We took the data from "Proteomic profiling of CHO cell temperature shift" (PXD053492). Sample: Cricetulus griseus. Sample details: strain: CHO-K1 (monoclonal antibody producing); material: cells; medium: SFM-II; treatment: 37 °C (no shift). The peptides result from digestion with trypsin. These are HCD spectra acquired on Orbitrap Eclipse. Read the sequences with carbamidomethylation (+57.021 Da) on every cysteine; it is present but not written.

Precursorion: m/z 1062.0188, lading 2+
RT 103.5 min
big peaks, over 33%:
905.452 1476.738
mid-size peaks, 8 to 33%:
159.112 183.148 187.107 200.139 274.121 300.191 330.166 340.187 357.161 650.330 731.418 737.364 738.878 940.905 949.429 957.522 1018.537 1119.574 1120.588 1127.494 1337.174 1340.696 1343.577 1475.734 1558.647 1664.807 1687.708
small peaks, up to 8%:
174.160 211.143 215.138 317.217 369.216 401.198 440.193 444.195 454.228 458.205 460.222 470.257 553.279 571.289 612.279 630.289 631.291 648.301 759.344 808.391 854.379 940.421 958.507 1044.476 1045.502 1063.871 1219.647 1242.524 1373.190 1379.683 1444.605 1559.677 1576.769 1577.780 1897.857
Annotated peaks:
- y4+, 553.279
- y5+, 650.330
- y6+, 737.364
- y7+, 808.391
- y8+, 905.452
- y9+, 1018.537
- y10+, 1119.574
- y13+, 1475.734
- y14+, 1576.769
- b2+, 187.107
- b3+, 300.191
- b4+, 460.222
- b6+, 648.301
- b6-H2O+, 630.289
- a2+, 159.112
- TPCV internal, 458.205
- PCVTI internal, 571.289
- PASPFM internal, 631.291
- y14+ M+1, 1577.780
Best match: SVLCSTPCVTIPASPFMQK (0.99)
PTMs: only the fixed ones; Elemental formula: C92H151N23O28S3; Calculated monoisotopic mass: 2122.0261 Da; Precursor mass error: -1.4 ppm; Cleavages seen: 12 of 18; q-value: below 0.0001; Protein: Lymphokine-activated killer T-cell-originated protein kinase (Pbk, G3HNI7); Species: Cricetulus griseus; Neutral mass: 2122.023 Da; Order not shown by the fragments: S1-V2, P7-V9, F16-K19